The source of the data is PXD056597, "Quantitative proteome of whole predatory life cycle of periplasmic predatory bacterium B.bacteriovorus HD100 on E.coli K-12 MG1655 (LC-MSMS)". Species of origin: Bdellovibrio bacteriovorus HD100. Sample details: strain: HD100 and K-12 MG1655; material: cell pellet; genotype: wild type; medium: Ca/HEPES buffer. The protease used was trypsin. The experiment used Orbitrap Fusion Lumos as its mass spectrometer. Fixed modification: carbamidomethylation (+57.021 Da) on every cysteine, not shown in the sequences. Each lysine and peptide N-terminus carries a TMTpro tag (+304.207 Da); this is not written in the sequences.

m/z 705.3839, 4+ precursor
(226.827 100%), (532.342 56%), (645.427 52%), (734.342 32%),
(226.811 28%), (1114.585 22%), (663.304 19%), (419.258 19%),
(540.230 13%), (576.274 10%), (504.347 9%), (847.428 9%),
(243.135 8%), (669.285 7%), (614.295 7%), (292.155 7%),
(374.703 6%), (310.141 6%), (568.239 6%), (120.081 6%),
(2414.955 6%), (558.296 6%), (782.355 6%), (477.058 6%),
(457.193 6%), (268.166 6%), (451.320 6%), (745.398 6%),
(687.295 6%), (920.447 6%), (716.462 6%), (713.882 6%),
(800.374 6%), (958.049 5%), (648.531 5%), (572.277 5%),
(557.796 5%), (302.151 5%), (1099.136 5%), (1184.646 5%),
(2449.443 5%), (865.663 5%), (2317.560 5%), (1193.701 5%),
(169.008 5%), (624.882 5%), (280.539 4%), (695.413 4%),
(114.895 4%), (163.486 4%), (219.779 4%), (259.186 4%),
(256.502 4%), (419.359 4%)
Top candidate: NIIPTEETIEIFPGLLASTNEGR
Assignment confidence: 90%
PTMs: only the fixed ones; Elemental formula: C119[13C]7H205N29[15N]2O41; Precursor error: -0.7 ppm; Matched intensity: 46%; Backbone bonds with an ion: 8 of 22; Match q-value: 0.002
What each peak is: 120.08 imm(F); 243.14 IE internal; 268.17 PGL internal; 302.15 FPG internal; 419.26 b1; 457.19 PTEE internal; 504.35 a2; 532.34 b2; 557.80 y11(2+); 558.30 y11(2+) isotope; 576.27 y5; 645.43 b3; 663.30 y6; 734.34 y7; 847.43 y8; 1114.59 y11; 1184.65 b8-H2O